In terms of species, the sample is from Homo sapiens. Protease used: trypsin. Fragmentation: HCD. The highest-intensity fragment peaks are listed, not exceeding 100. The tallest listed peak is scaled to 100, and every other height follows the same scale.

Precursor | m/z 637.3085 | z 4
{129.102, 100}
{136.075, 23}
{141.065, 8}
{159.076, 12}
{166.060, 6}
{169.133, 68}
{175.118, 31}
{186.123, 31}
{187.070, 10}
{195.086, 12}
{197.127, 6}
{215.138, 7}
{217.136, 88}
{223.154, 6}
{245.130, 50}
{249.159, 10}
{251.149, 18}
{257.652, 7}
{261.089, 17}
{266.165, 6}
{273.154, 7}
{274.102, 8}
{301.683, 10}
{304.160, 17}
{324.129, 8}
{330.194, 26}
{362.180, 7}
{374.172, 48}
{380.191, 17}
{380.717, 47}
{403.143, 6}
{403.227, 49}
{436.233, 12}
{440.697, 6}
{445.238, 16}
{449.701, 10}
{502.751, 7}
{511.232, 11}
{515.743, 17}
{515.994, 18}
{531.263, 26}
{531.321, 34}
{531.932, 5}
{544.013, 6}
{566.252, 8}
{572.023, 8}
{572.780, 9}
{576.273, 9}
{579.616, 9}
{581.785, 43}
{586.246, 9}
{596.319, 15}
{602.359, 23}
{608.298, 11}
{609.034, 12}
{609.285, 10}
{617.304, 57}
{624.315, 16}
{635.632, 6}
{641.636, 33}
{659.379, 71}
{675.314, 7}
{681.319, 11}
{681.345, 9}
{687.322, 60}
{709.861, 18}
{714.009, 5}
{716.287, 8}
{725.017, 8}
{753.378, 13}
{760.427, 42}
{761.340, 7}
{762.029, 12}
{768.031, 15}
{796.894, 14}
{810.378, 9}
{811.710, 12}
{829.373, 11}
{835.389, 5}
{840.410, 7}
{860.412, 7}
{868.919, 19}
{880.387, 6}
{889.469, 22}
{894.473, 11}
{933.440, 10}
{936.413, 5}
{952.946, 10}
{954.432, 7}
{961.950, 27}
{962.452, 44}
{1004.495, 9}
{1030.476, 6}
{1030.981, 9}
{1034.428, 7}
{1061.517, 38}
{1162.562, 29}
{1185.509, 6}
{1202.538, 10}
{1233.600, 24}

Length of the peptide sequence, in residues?
Number of residues: 25.

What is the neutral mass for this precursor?
It comes to 2545.205 Da, via (m/z − 1.00728) × 4.

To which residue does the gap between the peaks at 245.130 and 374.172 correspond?
For a gap of 129.042, the match is glutamate (E), with residue mass 129.043.

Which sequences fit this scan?
LMELHGEGSSSGKATGDETGAKVER
Certainty: high, 99%

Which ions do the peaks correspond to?
141.065 (internal-TG-18), 159.076 (internal-TG), 175.118 (y1), 186.123 (internal-GK), 187.070 (internal-GE), 195.086 (internal-HG), 217.136 (a2), 223.154 (internal-LH-28), 245.130 (b2), 251.149 (internal-LH), 257.652 (y4-17^2), 261.089 (internal-ME), 266.165 (y4^2), 273.154 (internal-SGK), 274.102 (internal-EGS), 301.683 (y5^2), 304.160 (y2), 324.129 (internal-HGE), 330.194 (y6^2), 362.180 (internal-ELH-18), 374.172 (b3), 380.191 (internal-ELH), 380.717 (y7^2), 403.143 (internal-TGDE), 403.227 (y3), 436.233 (y8-18^2), 445.238 (y8^2), 502.751 (y9^2), 511.232 (internal-MELH), 531.263 (y10^2), 531.321 (y4), 544.013 (y22^4), 572.780 (y11-18^2), 576.273 (y23^4), 579.616 (y18^3), 581.785 (y11^2), 596.319 (a5), 602.359 (y5), 608.298 (y12-18^2), 609.034 (y24^4), 609.285 (y24^4 13C), 617.304 (y12^2), 624.315 (b5), 641.636 (y20^3), 659.379 (y6), 687.322 (y21^3), 709.861 (y14^2), 725.017 (y22^3), 753.378 (y15^2), 760.427 (y7), 768.031 (y23^3), 796.894 (y16^2), 810.378 (b7), 811.710 (y24^3), 829.373 (b17^2), 840.410 (y17^2), 860.412 (y18-17^2), 868.919 (y18^2), 889.469 (y8), 933.440 (y19^2), 936.413 (b9-18), 952.946 (y20-18^2), 954.432 (b9), 961.950 (y20^2), 962.452 (y20^2 13C), 1004.495 (y9), 1030.476 (y21^2), 1030.981 (y21^2 13C), 1061.517 (y10), 1162.562 (y11), 1185.509 (b12), 1233.600 (y12)